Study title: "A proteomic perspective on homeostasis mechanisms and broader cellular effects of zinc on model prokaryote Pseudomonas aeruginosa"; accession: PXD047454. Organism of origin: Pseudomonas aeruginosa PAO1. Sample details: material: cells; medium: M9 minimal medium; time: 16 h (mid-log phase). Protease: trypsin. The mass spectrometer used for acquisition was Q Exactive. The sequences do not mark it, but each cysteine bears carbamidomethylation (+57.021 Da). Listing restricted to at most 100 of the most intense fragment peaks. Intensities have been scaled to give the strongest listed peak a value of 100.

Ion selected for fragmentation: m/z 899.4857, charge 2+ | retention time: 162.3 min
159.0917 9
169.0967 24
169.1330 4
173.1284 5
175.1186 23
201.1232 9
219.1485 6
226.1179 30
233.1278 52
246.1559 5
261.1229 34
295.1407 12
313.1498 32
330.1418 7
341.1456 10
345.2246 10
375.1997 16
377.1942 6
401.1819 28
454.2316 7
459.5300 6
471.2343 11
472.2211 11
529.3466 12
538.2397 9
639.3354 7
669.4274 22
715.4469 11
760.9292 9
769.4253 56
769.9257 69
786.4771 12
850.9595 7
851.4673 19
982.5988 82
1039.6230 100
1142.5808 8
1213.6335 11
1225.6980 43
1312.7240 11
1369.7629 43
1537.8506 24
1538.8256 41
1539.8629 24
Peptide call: PYPAGSWGPVASVALVAR
Match confidence: very high
Mods: none; Calculated mass: 1796.9574 Da; Precursor error: -0.3 ppm; Cleavages seen: 13 of 17; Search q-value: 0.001; Protein: Glucose-6-phosphate 1-dehydrogenase (zwf, O68282); Precursor neutral mass: 1796.957 Da; Order not fixed by the main ion series: P3-A4, P9-V10, S12-V13, A14-L15
Assigned peaks: y1+ 175.1186, y2+ 246.1559, y3+ 345.2246, y5+ 529.3466, y7+ 715.4469, y8+ 786.4771, y10+ 982.5988, y11+ 1039.6230, y12+ 1225.6980, y13+ 1312.7240, y14+ 1369.7629, y16+ 1537.8506, y16++ 769.4253, y17++ 850.9595, b2+ 261.1229, a2+ 233.1278, internal PA 169.0967, internal PAG 226.1179, internal PAGS 313.1498, immonium W 159.0917, y16++ isotope 769.9257